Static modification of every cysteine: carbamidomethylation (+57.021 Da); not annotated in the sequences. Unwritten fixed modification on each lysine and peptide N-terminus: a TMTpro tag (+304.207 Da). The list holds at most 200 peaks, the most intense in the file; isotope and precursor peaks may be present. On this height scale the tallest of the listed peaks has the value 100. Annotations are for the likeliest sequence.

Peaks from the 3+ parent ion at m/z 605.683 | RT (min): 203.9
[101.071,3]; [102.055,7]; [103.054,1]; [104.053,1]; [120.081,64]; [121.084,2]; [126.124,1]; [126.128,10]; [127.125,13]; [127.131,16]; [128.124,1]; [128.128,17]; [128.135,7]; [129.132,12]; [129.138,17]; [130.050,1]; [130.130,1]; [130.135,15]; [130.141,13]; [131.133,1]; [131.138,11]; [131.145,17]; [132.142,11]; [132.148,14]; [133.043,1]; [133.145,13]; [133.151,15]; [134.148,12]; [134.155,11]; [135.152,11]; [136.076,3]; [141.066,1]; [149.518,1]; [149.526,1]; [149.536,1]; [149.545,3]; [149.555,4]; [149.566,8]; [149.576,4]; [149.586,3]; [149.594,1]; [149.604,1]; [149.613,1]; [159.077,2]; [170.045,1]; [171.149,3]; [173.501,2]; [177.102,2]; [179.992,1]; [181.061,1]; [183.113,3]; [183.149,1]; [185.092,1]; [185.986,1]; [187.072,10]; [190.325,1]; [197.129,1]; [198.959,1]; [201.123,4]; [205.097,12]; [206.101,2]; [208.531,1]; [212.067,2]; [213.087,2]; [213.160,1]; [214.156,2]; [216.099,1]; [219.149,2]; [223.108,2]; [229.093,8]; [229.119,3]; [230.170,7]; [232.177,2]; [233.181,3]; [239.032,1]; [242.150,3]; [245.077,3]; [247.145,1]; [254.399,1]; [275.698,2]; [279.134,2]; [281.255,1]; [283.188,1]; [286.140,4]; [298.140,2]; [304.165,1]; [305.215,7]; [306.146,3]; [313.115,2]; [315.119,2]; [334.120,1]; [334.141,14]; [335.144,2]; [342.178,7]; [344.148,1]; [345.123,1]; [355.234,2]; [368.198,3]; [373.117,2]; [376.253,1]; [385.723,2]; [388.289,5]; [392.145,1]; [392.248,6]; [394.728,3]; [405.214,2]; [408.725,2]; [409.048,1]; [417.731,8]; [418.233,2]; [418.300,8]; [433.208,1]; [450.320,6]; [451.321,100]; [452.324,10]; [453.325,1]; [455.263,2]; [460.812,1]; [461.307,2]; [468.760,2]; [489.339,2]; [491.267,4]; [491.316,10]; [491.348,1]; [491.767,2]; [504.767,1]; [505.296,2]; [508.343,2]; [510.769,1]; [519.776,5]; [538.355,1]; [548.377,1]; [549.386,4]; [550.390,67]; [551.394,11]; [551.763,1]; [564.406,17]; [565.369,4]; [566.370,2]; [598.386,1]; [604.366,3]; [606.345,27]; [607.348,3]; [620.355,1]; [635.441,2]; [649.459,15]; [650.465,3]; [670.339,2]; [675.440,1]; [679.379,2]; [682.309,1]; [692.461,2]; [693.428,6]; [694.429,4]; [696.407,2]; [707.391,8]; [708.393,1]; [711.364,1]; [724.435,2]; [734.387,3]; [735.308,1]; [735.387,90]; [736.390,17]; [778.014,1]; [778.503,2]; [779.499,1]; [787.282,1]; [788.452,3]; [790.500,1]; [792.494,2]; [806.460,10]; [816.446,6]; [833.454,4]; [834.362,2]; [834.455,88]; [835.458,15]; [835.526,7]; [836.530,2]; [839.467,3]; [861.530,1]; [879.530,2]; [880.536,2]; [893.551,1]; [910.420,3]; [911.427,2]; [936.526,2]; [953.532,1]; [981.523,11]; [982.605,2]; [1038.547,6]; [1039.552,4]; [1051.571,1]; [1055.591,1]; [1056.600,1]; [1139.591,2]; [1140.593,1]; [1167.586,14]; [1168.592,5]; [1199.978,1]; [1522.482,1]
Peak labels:
- 451.321: y1
- 564.406: y2
- 724.435: y3
- 839.467: y4
- 936.526: y5
- 468.760: y5(2+)
- 418.300: b1
- 565.369: b2
- 693.428: b3
- 792.494: b4
- 879.530: b5
- 373.117: int. PDC
- 101.071: imm. Q
- 120.081: imm. F
- 133.043: imm. C(cam)
- 305.215: cleaved tag
- 126.124: tag reporter
- 126.128: tag reporter
- 127.125: tag reporter
- 127.131: tag reporter
- 128.124: tag reporter
- 128.128: tag reporter
- 128.135: tag reporter
- 129.132: tag reporter
- 129.138: tag reporter
- 130.130: tag reporter
- 130.135: tag reporter
- 130.141: tag reporter
- 131.133: tag reporter
- 131.138: tag reporter
- 131.145: tag reporter
- 132.142: tag reporter
- 132.148: tag reporter
- 133.145: tag reporter
- 133.151: tag reporter
- 134.148: tag reporter
- 134.155: tag reporter
- 135.152: tag reporter
- 121.084: imm. F+i
- 452.324: y1+i
- 453.325: y1+2i
- 566.370: b2+i
- 694.429: b3+i
- 880.536: b5+i
Candidates:
1. LFQVSPDCLK, very high, 99%
PTMs: only the fixed ones
Chemical formula: C70[13C]14H137N15[15N]4O22S
Intensity explained: 39%
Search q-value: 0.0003
Likely interfering peptide: SVDEVFGEVVK [z=3] - b2 491.316, y2 550.390, b3 606.345, y3 649.459, b4 735.387, y4 778.503, b5 834.455, y5 835.526, b6 981.523, b7 1038.547, b8 1167.586

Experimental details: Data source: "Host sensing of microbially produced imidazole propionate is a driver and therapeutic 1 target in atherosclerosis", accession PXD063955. The analysed material came from Mus musculus. For digestion, trypsin was used. Acquired on Orbitrap Fusion with HCD.